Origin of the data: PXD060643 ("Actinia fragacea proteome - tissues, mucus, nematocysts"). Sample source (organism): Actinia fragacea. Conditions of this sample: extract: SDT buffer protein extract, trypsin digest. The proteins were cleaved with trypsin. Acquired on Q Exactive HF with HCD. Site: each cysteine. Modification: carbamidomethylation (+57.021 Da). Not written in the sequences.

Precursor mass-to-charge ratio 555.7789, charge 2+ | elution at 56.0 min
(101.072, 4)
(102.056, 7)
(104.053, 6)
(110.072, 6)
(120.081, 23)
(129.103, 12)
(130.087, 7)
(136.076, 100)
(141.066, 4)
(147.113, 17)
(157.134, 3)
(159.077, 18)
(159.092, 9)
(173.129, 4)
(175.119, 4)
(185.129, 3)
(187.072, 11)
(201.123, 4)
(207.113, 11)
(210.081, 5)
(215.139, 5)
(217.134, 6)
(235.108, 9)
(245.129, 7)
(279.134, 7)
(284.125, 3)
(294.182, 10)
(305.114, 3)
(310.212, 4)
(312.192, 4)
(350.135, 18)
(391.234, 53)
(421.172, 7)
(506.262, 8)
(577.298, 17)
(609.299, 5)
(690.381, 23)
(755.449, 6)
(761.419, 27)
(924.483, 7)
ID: DAYAIADPFK
How sure: 99%
Other possibilities: nothing close
Formula: C52H75N11O16
Calculated monoisotopic mass: 1109.5393 Da
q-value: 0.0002
Protein match: Arsenite methyltransferase (LOC116304912, A0A6P8IX11)
Position in protein: 342-351
Precursor neutral mass: 1109.543 Da
Order not fixed by the main ion series: D1-A2
Ions assigned:
120.081: immonium F
129.103: y1-H2O
130.087: y1-NH3
136.076: immonium Y
147.113: y1
157.134: internal-AI-CO
159.077: a2
185.129: internal-AI
187.072: b2
207.113: internal-AY-CO
217.134: internal-PF-CO
235.108: internal-AY
245.129: internal-PF
284.125: internal-ADP
294.182: y2
350.135: b3
391.234: y3
421.172: b4
506.262: y4
577.298: y5
690.381: y6
761.419: y7
924.483: y8